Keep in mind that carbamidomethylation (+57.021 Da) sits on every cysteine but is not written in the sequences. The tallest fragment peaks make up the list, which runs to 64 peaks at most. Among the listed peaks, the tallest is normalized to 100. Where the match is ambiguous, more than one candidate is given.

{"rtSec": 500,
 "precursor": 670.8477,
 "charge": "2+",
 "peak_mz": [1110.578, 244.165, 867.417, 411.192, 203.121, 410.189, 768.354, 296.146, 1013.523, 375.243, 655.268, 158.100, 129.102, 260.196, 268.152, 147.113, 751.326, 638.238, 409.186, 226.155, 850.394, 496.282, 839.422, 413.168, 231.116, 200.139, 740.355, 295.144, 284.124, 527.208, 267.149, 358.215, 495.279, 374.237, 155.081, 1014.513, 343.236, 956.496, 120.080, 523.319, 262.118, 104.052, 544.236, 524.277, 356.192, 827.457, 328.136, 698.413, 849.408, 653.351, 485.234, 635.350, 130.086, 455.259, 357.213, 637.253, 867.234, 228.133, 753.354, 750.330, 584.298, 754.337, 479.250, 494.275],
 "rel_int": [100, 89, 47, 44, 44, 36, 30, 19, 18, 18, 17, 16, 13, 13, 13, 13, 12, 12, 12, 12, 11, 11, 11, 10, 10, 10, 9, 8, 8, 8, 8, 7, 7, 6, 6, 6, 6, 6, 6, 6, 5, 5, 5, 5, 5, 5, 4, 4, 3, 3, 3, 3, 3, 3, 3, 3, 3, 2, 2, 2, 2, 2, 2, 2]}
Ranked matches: {"MVPGEENQLVPK": "almost certain, 99%"}
Mods: none; Formula: C58H97N15O19S; Bonds covered: 8 of 11; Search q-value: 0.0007
Ion assignments: 104.05 imm(M), 129.10 y1-H2O, 130.09 y1-NH3, 147.11 y1, 203.12 a2, 226.16 y2-H2O, 231.12 b2, 244.17 y2, 284.12 internal-PGE, 343.24 y3, 356.19 internal-NQL, 413.17 internal-PGEE, 455.26 internal-NQLV, 485.23 internal-ENQL, 527.21 internal-PGEEN, 655.27 internal-PGEENQ, 698.41 y6, 827.46 y7, 956.50 y8, 1013.52 y9, 1110.58 y10

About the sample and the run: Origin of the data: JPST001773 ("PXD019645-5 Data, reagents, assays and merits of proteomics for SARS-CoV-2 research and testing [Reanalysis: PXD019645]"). Proteins were subjected to digestion with trypsin. Measured on Orbitrap Fusion Lumos.